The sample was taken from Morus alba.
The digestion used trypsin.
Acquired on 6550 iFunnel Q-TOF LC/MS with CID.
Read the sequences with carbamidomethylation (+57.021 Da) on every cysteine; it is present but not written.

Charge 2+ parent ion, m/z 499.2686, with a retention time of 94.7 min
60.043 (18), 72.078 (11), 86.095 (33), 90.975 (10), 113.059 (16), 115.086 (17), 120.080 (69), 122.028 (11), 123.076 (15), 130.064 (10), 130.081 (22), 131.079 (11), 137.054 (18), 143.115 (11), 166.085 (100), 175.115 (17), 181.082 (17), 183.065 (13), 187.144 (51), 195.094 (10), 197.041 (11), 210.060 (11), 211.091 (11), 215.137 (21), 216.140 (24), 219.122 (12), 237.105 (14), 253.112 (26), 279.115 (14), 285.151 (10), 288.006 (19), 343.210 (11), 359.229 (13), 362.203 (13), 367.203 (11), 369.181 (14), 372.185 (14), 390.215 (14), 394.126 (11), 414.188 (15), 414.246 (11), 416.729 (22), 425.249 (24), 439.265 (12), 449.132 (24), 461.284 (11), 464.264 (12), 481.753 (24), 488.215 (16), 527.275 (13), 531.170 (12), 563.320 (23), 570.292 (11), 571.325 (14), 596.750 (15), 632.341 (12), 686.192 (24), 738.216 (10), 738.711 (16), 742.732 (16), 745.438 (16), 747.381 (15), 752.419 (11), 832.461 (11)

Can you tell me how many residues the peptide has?
9 residues.

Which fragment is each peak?
166.085 -> y1, 215.137 -> b2, 362.203 -> b3, 461.284 -> b4, 632.341 -> b6, 745.438 -> b7, 832.461 -> b8, 187.144 -> a2, 72.078 -> V immonium, 86.095 -> L/I immonium, 120.080 -> F immonium

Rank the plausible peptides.
TLFVGNLSF (prob. 98%)